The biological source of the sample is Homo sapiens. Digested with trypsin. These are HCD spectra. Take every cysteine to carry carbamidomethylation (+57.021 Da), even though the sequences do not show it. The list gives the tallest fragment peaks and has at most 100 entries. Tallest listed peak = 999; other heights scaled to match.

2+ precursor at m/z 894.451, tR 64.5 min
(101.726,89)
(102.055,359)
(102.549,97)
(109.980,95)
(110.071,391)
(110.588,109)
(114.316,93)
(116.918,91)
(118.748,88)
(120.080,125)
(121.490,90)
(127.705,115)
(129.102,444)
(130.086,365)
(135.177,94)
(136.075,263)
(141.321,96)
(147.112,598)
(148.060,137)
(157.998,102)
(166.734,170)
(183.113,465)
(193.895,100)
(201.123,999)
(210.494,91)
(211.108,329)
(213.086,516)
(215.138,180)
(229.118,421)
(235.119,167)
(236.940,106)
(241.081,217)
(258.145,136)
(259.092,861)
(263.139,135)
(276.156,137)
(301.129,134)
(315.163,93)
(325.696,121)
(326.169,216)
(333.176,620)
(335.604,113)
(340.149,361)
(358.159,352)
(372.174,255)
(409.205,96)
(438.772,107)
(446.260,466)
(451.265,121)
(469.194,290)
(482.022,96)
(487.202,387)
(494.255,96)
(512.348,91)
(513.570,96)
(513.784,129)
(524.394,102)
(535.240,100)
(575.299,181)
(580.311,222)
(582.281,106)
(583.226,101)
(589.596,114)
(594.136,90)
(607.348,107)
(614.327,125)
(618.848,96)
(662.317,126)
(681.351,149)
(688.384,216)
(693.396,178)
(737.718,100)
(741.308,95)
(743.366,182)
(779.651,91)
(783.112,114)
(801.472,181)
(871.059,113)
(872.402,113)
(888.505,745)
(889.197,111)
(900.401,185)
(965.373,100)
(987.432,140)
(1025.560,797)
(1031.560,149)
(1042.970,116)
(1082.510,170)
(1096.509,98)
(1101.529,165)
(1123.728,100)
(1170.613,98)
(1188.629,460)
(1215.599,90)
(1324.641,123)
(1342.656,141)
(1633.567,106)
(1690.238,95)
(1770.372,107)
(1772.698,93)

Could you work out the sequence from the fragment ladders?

The precursor m/z of 894.451 at charge 2+ translates to a neutral mass of 1786.887 Da.

Start at 19.018 (water plus a proton) and follow the y series from the C-terminus:
y1 147.112: +128.094 = K
y2 276.156: +129.044 = E
y3 333.176: +57.020 = G
y4 446.260: +113.084 = L/I
y5 575.299: +129.039 = E
y6 688.384: +113.085 = L/I
y7 801.472: +113.088 = L/I
y8 888.505: +87.033 = S
y9 1025.560: +137.055 = H
y10 1188.629: +163.069 = Y
Remainder from the last y ion to MH+: 599.27 = residues left unassigned

Series: b; read from: N-terminus; start: a proton (1.007):
b2 229.118: +228.111 = maybe D + L/I, or E + V, or M + P; order not shown
b3 358.159: +129.041 = E
b4 487.202: +129.043 = E
b 900.401: +413.199 = residues left unassigned
b 987.432: +87.031 = S
b 1342.656: +355.224 = residues left unassigned

Across the two ladders, b 487.202 to the complement of y 1188.629: 113.07 = L/I

So far the sequence reads [gap 228.111]EELYHSLLELGEK, with masses in place of the unread parts. Leu and Ile weigh the same, so both are written L.

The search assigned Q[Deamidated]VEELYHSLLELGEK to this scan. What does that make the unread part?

228.111 Da is Q[Deamidated]V, whose residues add up to 228.111.
Peptide mass: 1786.899 Da (calculated).

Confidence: 99%
Labelled peaks: 147.112 -> y1, 276.156 -> y2, 333.176 -> y3, 446.260 -> y4, 575.299 -> y5, 688.384 -> y6, 801.472 -> y7, 888.505 -> y8, 1025.560 -> y9, 1188.629 -> y10, 229.118 -> b2, 358.159 -> b3, 487.202 -> b4, 900.401 -> b7, 987.432 -> b8, 1342.656 -> b11, 129.102 -> y1-H2O, 130.086 -> y1-NH3, 258.145 -> y2-H2O, 315.163 -> y3-H2O, 1170.613 -> y10-H2O, 211.108 -> b2-H2O, 340.149 -> b3-H2O, 469.194 -> b4-H2O, 582.281 -> b5-H2O, 1082.510 -> b9-H2O, 1324.641 -> b11-H2O, 102.055 -> a1, 201.123 -> a2, 241.081 -> internal EE-H2O, 259.092 -> internal EE, 301.129 -> internal YH, 372.174 -> internal EEL, 451.265 -> internal HSLL, 535.240 -> internal EELY, 110.071 -> Imm-H, 136.075 -> Imm-Y